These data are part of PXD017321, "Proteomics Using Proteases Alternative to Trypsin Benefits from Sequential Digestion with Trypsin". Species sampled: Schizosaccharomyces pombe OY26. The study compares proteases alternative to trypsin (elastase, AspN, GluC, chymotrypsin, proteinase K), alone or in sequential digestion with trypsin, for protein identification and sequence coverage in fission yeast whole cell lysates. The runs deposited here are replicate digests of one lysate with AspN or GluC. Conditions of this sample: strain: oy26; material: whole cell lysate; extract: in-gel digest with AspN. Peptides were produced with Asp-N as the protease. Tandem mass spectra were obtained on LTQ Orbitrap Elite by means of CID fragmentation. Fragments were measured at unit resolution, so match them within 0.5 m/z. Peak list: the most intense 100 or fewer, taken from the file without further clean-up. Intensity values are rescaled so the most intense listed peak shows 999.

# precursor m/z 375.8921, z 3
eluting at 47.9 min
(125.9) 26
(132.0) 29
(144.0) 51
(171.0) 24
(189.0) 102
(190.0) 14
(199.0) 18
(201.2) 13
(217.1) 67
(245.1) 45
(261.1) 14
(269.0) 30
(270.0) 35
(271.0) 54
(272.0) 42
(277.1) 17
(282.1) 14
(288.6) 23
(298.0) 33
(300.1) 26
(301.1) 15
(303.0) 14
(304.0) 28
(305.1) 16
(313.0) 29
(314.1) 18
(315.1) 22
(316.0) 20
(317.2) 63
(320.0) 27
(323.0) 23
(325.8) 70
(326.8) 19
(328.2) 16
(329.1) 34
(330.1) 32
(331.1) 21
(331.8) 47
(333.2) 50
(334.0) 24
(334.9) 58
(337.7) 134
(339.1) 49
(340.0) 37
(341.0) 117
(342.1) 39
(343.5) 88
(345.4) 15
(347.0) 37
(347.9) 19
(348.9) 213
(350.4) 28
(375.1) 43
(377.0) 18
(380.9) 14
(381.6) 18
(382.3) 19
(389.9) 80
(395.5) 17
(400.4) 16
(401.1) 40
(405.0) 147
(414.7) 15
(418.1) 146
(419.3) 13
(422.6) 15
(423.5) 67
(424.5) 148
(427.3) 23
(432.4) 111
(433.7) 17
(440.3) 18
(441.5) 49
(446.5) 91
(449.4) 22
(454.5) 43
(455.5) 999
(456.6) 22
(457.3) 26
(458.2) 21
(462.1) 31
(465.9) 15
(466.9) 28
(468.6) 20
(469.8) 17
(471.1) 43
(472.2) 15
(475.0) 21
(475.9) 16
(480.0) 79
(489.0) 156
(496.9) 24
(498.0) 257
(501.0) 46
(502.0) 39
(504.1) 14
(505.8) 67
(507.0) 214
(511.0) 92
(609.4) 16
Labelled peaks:
m/z 132.0: y1
m/z 189.0: a2
m/z 217.1: b2
m/z 245.1: y2
m/z 337.7: y9(3+)
m/z 405.0: y7(2+)
m/z 432.4: b8-H2O(2+)
m/z 446.5: y8-H2O(2+)
m/z 455.5: y8(2+)
m/z 489.0: b9-H2O(2+)
m/z 498.0: b9(2+)
Suggested sequence: DTTAKVKHLI, probability 99%
Mods: none
Chemical formula: C50H88N14O15
Precursor mass error: -0.8 ppm
Matched intensity: 38%
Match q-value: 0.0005
Organism: Schizosaccharomyces pombe
Neutral mass: 1124.654 Da